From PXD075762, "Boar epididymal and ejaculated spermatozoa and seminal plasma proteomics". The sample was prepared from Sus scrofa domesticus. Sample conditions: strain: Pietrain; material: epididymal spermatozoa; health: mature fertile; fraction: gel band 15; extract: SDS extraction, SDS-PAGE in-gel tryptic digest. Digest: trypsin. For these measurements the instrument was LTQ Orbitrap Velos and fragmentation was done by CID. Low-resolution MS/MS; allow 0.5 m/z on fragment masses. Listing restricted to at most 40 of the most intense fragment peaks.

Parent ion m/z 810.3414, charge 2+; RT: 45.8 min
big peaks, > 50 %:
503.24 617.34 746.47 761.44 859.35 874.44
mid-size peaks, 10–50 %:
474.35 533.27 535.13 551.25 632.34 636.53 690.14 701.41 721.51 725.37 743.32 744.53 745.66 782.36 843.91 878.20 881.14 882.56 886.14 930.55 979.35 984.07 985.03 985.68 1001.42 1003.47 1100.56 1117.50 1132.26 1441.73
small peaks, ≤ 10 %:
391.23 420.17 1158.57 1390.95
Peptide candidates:
1. ESC(cam)GGQAAIENPNLC(cam) 0.99
Chemical formula: C63H102N20O26S2
Calculated monoisotopic mass: 1618.6716 Da
Mass error: -2.0 ppm
Bond coverage: 7 of 14
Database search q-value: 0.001
Neutral mass: 1618.668 Da
Termini: one end was not made by the enzyme
Peak identities: 503.24 = y4, 617.34 = y5, 690.14 = b7, 743.32 = b8-H2O, 746.47 = y6, 761.44 = b8, 859.35 = y7, 874.44 = b9, 930.55 = y8, 1001.42 = y9, 1003.47 = b10, 1100.56 = b11-NH3, 1117.50 = b11, 1441.73 = b14